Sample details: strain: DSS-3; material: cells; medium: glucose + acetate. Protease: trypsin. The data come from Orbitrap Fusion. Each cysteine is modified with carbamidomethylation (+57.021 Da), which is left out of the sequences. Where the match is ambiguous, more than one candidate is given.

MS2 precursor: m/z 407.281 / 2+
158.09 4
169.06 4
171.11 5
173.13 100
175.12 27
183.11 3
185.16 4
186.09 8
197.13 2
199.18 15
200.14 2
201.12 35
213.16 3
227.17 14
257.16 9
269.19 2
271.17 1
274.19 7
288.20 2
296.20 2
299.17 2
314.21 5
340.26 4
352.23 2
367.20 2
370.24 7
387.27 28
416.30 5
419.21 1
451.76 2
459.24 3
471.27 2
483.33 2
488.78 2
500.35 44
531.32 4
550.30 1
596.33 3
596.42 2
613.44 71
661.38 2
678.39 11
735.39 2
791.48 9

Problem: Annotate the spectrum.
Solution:
| m/z | ion |
|---|---|
| 158.09 | y1-NH3 |
| 173.13 | a2 |
| 175.12 | y1 |
| 183.11 | b2-H2O |
| 185.16 | internal LV-CO |
| 199.18 | internal LL-CO |
| 201.12 | b2 |
| 213.16 | internal LV |
| 227.17 | internal LL |
| 257.16 | y2-NH3 |
| 274.19 | y2 |
| 296.20 | b3-H2O |
| 314.21 | b3 |
| 340.26 | internal LLL |
| 370.24 | y3-NH3 |
| 387.27 | y3 |
| 483.33 | y4-NH3 |
| 500.35 | y4 |
| 596.42 | y5-NH3 |
| 613.44 | y5 |

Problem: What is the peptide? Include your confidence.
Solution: SLLLLVR [good, 95%]
Apparently also in the isolation window: AGIGQLFDRLK/3 at m/z 406.57, with b4 299.17, y3 416.30, y4 531.32, y5 678.39, y6 791.48